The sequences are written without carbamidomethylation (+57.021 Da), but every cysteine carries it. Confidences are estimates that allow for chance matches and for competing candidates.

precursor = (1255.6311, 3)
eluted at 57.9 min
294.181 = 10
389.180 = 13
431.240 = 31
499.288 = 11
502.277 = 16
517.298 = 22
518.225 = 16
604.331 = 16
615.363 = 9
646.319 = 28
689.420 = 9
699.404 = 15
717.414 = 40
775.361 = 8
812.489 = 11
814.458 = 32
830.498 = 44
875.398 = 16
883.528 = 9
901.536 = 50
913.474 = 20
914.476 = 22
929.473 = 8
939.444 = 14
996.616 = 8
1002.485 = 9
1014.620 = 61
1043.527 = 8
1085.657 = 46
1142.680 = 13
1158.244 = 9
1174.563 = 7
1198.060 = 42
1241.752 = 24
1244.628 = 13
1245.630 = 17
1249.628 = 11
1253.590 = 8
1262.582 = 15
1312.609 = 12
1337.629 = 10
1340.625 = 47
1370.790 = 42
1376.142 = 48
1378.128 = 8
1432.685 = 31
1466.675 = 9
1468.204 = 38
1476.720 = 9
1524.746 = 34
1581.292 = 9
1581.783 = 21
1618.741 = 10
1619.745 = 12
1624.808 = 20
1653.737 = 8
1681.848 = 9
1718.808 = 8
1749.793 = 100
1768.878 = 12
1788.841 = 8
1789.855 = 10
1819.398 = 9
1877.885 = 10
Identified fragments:
y(2)+	294.181
y(3)+	431.240
y(4)+	502.277
y(5)+	615.363
y(7)+	814.458
y(9)+	1043.527
y(10)+	1174.563
y(11)+	1337.629
y(12)+	1466.675
y(15)+	1749.793
y(15)++	875.398
y(16)+	1877.885
y(16)++	939.444
y(20)++	1198.060
y(21)++	1262.582
y(23)++	1340.625
y(24)++	1376.142
y(25)++	1432.685
y(26)++	1468.204
y(27)++	1524.746
y(28)++	1581.292
y(29)++	1624.808
b(5)+	517.298
b(6)+	604.331
b(7)+	717.414
b(8)+	830.498
b(9)+	901.536
b(10)+	1014.620
b(11)+	1085.657
b(12)+	1142.680
b(13)+	1241.752
b(14)+	1370.790
b(5)-H2O+	499.288
b(7)-H2O+	699.404
b(8)-H2O+	812.489
b(9)-H2O+	883.528
b(10)-H2O+	996.616
a(7)+	689.420
p-H2O+++	1249.628
internal PYQ	389.180
internal EPYQ	518.225
internal PYQEK	646.319
y(28)++ isotope	1581.783
Top hit: KTSSLSILAIAGVEPYQEKPGEEYMNDAQLAHFK, probability 98%
PTMs: none
Formula: C168H262N42O54S
Matched intensity: 82%
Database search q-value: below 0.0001
Source protein: RNA polymerase-binding transcription factor DksA (dksA, A0A6L9JXM0)
Organism: Photorhabdus laumondii
Precursor neutral mass: 3763.871 Da
Order not shown by the fragments: K1-L5, P15-E18, P20-E22, N26-D27, A28-Q29, F33-K34

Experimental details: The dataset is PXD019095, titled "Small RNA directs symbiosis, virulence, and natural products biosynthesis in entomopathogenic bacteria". The sample under study is from Photorhabdus laumondii. Enzyme: trypsin. What were the spectra measured on? Q Exactive.